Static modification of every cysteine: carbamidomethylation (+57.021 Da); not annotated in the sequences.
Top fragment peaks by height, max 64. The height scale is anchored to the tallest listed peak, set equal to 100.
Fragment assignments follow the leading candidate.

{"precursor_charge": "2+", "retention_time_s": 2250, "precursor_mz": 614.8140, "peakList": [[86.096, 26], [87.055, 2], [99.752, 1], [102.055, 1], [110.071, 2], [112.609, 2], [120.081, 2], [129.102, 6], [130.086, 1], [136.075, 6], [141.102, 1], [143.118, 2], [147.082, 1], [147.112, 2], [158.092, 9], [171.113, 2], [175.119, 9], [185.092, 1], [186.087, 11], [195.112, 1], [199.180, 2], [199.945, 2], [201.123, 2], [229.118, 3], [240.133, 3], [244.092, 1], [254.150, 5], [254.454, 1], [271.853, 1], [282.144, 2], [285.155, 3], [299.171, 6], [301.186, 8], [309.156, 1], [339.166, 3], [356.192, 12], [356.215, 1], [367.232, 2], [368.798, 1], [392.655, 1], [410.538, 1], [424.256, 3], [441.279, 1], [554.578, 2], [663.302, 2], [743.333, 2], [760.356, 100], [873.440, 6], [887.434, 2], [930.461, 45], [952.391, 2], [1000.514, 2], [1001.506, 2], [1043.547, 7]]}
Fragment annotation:
y(1) 175.119
y(7) 663.302
y(8) 760.356
y(9) 873.440
y(10) 930.461
y(11) 1043.547
b(2) 186.087
b(3) 299.171
b(4) 356.192
y(8)-NH3 743.333
b(3)-NH3 282.144
b(4)-NH3 339.166
a(1) 87.055
a(2) 158.092
internal LG-CO 143.118
internal LG 171.113
internal PS 185.092
imm(L/I) 86.096
imm(E) 102.055
Match: NALGLPSGSGAER [confident, 99%]
Elemental formula: C50H85N17O19
Theoretical neutral mass: 1227.6208 Da
Matched intensity: 76%
Cleavages seen: 6 of 12
Taxon: Schistosoma mansoni
Residues the ladder does not order: N1-A2, S7-E12

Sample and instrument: The sample was obtained from Schistosoma mansoni. Dissected worm fragments were sonicated, denatured with RapiGest, reduced, alkylated and trypsin-digested; 700 ng of peptides per run were separated over a 90 min gradient on a Q Exactive HF in positive mode with Top16 DDA. Sample conditions: material: esophageal fragment of adult worm; time: adult, 45 days after mouse infection. The proteins underwent trypsin digestion. Acquisition was done on Q Exactive HF.